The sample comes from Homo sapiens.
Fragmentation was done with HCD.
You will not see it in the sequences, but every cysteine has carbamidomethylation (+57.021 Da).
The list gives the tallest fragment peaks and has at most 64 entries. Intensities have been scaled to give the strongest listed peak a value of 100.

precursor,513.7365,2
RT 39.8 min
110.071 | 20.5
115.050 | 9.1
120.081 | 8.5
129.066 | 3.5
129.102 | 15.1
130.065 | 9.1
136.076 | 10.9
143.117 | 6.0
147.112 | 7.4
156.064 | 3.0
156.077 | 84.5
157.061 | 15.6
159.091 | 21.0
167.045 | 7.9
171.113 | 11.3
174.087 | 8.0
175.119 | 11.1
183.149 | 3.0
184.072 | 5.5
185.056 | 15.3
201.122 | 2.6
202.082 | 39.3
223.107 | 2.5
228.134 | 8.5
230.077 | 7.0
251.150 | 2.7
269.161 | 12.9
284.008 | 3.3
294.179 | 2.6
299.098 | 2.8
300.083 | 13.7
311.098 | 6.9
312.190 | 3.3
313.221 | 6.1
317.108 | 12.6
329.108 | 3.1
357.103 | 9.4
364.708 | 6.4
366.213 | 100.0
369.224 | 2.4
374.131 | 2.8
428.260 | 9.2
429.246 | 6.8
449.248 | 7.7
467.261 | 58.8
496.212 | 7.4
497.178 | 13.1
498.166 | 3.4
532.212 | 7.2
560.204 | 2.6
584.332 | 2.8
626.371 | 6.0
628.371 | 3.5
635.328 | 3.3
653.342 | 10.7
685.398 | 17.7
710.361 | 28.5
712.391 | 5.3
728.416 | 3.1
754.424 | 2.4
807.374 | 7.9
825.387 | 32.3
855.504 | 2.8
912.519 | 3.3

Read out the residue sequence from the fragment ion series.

The 2+ precursor ion, m/z 513.7365, has neutral mass 1025.458 Da.

The y ions, taken from the C-terminus, build up from water plus a proton (19.018):
y1 156.077: +137.059 = H
y2 269.161: +113.084 = L/I
y3 366.213: +97.052 = P
y4 467.261: +101.048 = T
y5 653.342: +186.081 = W
y6 710.361: +57.019 = G
y7 825.387: +115.026 = D
Remaining mass between the last y ion and MH+: 201.08 = a gap that could be N + S

The b ions, taken from the N-terminus, build up from a proton (1.007):
b2 202.082: +201.075 = a gap that could be N + S
b3 317.108: +115.026 = D
b4 374.131: +57.023 = G
b5 560.204: +186.073 = W

Together the steps give [201.075]DGWTPLH, with each open stretch written as its mass. Leu and Ile weigh the same, so both are written L.

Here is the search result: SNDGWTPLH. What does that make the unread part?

The gap of 201.075 is SN, calculated 201.075.
Calculated mass 1025.457 Da; observed 1025.458 Da.

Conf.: 0.99
Peaks accounted for: y1 +H (156.077), y2 +L (269.161), y3 +P (366.213), y4 +T (467.261), y5 +W (653.342), y6 +G (710.361), y7 +D (825.387), b2 +SN (202.082), b3 +D (317.108), b4 +G (374.131), b5 +W (560.204), y2-H2O (251.150), y4-H2O (449.248), y5-H2O (635.328), y7-H2O (807.374), b2-H2O (184.072), b2-NH3 (185.056), b3-H2O (299.098), b3-NH3 (300.083), b4-NH3 (357.103), a2 (174.087), a5 (532.212), internal ND (230.077), internal TPL-H2O (294.179), internal TPL (312.190), immonium H (110.071), immonium W (159.091)